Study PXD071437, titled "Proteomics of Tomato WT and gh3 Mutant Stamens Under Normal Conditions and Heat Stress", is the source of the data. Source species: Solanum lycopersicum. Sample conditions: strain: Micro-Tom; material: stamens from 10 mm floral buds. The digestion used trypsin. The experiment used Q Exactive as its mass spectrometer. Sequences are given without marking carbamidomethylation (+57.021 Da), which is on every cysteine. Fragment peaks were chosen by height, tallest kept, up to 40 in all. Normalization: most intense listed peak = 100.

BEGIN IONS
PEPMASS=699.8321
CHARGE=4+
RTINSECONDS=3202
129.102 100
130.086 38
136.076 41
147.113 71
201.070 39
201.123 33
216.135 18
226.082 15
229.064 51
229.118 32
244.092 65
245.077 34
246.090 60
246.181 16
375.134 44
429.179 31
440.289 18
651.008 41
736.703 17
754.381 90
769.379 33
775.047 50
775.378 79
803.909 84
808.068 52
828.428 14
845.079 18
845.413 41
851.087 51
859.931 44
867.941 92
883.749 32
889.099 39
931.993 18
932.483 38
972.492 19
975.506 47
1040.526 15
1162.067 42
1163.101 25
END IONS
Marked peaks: y1 (147.11) | y2 (246.18) | y13++ (754.38) | y14++ (803.91) | y15++ (867.94) | y16++ (931.99) | y17++ (975.51) | y19+++ (736.70) | y20++ (1162.07) | y20+++ (775.05) | y21+++ (808.07) | y22+++ (851.09) | y23+++ (889.10) | b2 (246.09) | b3 (375.13) | y1-H2O (129.10) | y1-NH3 (130.09) | b2-NH3 (229.06) | internal EV-CO (201.12) | internal SK (216.14) | internal NE-H2O (226.08) | internal EV (229.12) | internal NE (244.09) | internal DE (245.08) | imm Y (136.08) | y20+++ isotope (775.38)
Top candidate: MNEVDEESKQVSYNVIRDENGNVK
Chance of being right: 99%
Other candidates: nothing close
Elemental formula: C115H186N34O45S; Calculated monoisotopic mass: 2795.3032 Da; Mass error: -1.4 ppm; Matched intensity: 76%; Bond coverage: 12 of 23; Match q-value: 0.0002; Protein: phosphoribosylamine--glycine ligase (A0A3Q7EQ38); Neutral mass: 2795.299 Da